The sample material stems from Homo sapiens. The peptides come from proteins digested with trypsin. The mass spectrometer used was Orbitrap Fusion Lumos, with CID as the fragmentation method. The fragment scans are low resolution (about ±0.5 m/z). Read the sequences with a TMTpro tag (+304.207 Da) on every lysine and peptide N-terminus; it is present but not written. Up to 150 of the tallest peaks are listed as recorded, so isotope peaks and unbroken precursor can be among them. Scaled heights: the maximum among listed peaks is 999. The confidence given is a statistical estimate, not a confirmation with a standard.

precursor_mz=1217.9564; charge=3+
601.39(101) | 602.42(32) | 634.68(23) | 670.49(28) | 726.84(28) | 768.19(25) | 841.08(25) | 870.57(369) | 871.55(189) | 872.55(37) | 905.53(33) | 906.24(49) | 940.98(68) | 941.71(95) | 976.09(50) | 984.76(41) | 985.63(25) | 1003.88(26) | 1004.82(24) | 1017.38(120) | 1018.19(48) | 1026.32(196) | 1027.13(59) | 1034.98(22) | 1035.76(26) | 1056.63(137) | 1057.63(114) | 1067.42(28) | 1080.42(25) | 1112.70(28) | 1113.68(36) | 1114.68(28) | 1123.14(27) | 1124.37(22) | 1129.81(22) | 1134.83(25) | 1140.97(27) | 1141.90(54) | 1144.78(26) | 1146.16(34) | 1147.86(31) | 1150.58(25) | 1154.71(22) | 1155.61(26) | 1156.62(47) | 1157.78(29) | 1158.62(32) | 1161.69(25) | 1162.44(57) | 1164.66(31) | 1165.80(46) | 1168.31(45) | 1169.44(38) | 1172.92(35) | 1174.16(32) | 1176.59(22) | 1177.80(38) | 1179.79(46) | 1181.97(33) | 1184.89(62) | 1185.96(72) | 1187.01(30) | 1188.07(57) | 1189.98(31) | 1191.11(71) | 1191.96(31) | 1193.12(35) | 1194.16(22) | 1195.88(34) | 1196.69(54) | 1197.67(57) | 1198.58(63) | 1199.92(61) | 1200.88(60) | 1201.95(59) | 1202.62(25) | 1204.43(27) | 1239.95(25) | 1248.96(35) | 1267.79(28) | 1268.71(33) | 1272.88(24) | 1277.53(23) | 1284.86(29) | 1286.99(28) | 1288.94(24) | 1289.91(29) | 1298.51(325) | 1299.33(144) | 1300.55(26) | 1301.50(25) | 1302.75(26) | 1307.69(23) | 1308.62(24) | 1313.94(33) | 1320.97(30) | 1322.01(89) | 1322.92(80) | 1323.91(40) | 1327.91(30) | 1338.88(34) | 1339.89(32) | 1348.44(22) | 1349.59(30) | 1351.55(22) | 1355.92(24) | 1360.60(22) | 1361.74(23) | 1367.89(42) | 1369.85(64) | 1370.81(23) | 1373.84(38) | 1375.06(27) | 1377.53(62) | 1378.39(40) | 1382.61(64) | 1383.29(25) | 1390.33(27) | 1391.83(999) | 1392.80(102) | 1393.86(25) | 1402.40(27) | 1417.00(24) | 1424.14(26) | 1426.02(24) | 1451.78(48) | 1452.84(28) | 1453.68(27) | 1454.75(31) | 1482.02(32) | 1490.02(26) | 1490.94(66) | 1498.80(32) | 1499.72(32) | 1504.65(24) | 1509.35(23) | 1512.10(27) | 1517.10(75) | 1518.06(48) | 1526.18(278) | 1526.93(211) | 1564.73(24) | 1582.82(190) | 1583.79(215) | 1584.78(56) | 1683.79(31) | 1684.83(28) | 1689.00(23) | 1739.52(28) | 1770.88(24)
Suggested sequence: HNTPSLLEAALTQEASTPDSQ(+0.98)VWPTAPDITR
ID confidence: 65%
Other candidates: HN(+0.98)TPSLLEAALTQEASTPDSQVWPTAPDITR (15%); HNTPSLLEAALTQ(+0.98)EASTPDSQVWPTAPDITR (5%)
Protein: Enhancer of mRNA-decapping protein 4 (EDC4, Q6P2E9)
Protein's organism: Homo sapiens
Annotation (best match):
* 1391.83 = b23++
* 870.57 = y8+
* 1298.51 = b22++
* 1526.18 = b26++
* 1583.79 = y14+
* 1026.32 = b17-H2O++
* 871.55 = y8+ isotope
* 1056.63 = y9+
* 1057.63 = y9+ isotope
* 601.39 = y5+
* 1584.78 = y14+ isotope
* 1196.69 = b8+
* 1451.78 = b11+
* 1338.88 = b10+
* 602.42 = y5+ isotope
* 1339.89 = b10+ isotope
* 1267.79 = b9+
* 1452.84 = b11+ isotope
* 1155.61 = y10+